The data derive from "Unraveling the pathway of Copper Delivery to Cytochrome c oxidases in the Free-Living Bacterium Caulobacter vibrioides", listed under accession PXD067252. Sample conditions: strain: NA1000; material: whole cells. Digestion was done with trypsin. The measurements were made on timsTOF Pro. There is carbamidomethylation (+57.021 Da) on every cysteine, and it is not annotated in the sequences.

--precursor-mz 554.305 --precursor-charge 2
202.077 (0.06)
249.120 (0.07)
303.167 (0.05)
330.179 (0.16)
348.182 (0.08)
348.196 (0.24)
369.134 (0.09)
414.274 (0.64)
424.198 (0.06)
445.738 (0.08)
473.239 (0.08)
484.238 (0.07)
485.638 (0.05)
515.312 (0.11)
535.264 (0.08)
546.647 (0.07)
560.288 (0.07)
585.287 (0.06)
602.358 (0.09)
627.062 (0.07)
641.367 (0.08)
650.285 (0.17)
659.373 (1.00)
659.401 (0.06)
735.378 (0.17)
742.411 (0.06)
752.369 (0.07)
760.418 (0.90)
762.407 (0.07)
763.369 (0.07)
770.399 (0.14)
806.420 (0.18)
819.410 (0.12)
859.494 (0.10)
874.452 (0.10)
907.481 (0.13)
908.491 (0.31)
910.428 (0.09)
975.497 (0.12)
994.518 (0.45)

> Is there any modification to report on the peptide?
Negative.

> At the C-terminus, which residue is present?
Lysine, symbol K.

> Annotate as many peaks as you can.
y7 659.37, y8 760.42, y4 414.27, y10 994.52, b3 348.20, b3-H2O 330.18, y9 907.48, y5 515.31, y6 602.36, y9-NH3++ 445.74, y7-H2O 641.37, y8-H2O 742.41

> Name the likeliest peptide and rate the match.
LSFTGSTPIGK
Chance of being right: 0.99

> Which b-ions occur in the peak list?
b3.

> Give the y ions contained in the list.
y4, y5, y6, y7, y8, y9 and y10.